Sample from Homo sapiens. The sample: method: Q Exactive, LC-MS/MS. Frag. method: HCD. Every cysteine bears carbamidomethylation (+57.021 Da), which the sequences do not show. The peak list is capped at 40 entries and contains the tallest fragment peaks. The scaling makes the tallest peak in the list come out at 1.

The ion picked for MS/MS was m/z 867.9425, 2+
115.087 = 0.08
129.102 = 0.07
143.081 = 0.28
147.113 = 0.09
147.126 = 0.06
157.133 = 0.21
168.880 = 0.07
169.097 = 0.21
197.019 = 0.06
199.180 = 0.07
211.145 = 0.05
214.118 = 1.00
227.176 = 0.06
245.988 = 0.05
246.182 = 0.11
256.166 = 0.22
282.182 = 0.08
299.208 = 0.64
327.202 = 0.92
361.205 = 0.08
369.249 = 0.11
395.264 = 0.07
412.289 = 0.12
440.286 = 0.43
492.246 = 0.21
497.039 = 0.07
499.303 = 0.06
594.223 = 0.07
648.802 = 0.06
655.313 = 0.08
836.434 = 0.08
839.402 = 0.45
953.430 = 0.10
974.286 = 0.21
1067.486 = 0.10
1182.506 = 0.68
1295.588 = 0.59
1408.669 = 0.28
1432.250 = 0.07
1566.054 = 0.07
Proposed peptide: AAAIILN[+0.9840]NNPSYMDVK 0.90; AAAIILNN[+0.9840]NPSYMDVK 0.10
The site of the modification is ambiguous.
Modified residues: deamidation on N7
Elemental formula: C76H123N19O25S
Source protein: Microsomal triglyceride transfer protein large subunit (MTTP, P55157)
Residues: 543-558
Protein's organism: Homo sapiens
Observed mass: 1733.870 Da
Stretches of unproven order: P10-S11
Labelled peaks (top candidate): 147.113: y1 +K | 246.182: y2 +V | 361.205: y3 +D | 492.246: y4 +M | 655.313: y5 +Y | 839.402: y7 +PS | 953.430: y8 +N | 1067.486: y9 +N | 1182.506: y10 +N[+0.9840] | 1295.588: y11 +L | 1408.669: y12 +I | 143.081: b2 +AA | 214.118: b3 +A | 327.202: b4 +I | 440.286: b5 +I | 129.102: y1-H2O | 115.087: a2 | 299.208: a4 | 412.289: a5 | 199.180: II-CO internal | 227.176: II internal | 256.166: AAI internal | 369.249: AAII internal | 594.223: PSYMD internal